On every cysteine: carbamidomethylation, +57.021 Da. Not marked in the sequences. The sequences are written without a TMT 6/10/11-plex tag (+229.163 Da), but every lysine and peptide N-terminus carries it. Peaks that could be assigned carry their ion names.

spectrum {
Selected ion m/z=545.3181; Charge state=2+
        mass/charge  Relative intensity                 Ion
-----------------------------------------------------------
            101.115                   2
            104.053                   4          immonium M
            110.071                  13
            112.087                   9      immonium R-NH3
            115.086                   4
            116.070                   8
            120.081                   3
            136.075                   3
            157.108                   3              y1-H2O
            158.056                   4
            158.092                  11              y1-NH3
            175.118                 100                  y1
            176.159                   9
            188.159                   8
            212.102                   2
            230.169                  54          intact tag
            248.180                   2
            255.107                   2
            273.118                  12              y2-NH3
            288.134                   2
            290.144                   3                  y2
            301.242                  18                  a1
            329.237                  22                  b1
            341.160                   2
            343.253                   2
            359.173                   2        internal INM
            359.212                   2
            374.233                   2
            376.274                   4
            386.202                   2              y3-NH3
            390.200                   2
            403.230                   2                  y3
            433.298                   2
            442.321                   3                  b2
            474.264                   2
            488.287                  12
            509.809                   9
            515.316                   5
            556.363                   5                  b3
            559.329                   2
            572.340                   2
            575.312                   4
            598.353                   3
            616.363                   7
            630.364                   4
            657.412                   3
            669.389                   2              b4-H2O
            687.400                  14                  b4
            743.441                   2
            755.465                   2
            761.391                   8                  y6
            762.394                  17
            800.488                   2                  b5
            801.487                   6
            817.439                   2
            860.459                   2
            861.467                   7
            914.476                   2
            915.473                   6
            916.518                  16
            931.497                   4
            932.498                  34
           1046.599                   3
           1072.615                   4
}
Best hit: VINMIDR
Probability: 99%
Modifications: only the fixed ones; Elemental formula: C44[13C]4H85N12[15N]O13S; Monoisotopic mass: 1088.6215 Da; Mass error: +0.1 ppm; Intensity explained: 54%; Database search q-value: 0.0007; Observed mass: 1088.622 Da; Residues whose order the peaks leave open: none

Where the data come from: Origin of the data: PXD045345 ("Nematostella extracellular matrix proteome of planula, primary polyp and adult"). Biological source: Nematostella vectensis. Conditions of this sample: material: decellularized mesoglea (extracellular matrix). The digestion used trypsin. Acquired on Q Exactive.